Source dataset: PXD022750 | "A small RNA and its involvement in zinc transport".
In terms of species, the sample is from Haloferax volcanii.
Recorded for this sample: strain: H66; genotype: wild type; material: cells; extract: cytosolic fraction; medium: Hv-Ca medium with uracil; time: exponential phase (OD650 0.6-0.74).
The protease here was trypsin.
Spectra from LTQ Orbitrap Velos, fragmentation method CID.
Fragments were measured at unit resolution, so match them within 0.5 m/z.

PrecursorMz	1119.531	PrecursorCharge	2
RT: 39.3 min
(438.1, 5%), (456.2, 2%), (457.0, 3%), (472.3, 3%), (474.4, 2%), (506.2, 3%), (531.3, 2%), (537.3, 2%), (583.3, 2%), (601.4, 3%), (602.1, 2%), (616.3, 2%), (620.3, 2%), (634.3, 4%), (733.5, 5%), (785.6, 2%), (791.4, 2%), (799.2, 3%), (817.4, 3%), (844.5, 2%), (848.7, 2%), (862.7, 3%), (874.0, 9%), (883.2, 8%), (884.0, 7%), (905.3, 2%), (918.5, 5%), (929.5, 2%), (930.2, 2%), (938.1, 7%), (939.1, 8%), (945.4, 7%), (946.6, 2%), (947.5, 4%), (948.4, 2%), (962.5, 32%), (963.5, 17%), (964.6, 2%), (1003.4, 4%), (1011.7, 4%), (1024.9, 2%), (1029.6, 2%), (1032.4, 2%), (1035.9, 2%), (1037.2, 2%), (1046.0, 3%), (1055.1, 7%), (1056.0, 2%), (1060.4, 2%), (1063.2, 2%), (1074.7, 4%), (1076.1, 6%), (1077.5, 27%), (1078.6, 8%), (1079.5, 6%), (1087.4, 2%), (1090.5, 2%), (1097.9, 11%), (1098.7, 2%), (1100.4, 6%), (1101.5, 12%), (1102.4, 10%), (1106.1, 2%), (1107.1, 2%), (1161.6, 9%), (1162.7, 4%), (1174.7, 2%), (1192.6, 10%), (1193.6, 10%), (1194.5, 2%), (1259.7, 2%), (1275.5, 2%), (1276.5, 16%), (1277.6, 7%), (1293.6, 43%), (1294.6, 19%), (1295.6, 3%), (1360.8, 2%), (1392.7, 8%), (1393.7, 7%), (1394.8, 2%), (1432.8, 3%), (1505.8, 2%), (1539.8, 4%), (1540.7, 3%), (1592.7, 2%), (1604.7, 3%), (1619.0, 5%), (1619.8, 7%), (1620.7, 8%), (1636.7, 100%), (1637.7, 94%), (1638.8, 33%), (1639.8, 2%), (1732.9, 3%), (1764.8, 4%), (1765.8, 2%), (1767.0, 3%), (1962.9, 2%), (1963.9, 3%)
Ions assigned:
mz,ion
506.2,y4
634.3,y5 +Q
733.5,y6 +V
962.5,y8 +TQ
1077.5,y9 +D
1192.6,y10 +D
1293.6,y11 +T
1392.7,y12 +V
1539.8,y13 +F
1636.7,y14 +P
1764.8,y15 +K
1055.1,y18++ +SEQ
1161.6,b10
1276.5,b11 +D
1505.8,b13 +TQ
1604.7,b14 +V
1732.9,b15 +Q
1962.9,b17 +TE
844.5,y7-NH3
1060.4,y9-NH3
1275.5,y11-H2O
1619.8,y14-NH3
874.0,y15-H2O++
456.2,b4-H2O
1029.6,b9-NH3
963.5,y8 isotope
1078.6,y9 isotope
1162.7,b10 isotope
1277.6,b11 isotope
1294.6,y11 isotope
1393.7,y12 isotope
1540.7,y13 isotope
1620.7,y14-NH3 isotope
1637.7,y14 isotope
1765.8,y15 isotope
1963.9,b17 isotope
Rank 1: (+42.01)-SSEQKPFVTDDTQVQTETR
Conf.: 99%
Not ruled out: none in contention
Mods: acetylation on the N-terminus
Chemical formula: C93H148N26O38
Monoisotopic mass: 2237.0448 Da
Backbone bonds with an ion: 13 of 18
Protein match: NADH-quinone oxidoreductase subunit B (FQA18_00800, A0A558GFK9)
Position in protein: 2-20
Species: Haloferax volcanii
Measured neutral mass: 2237.047 Da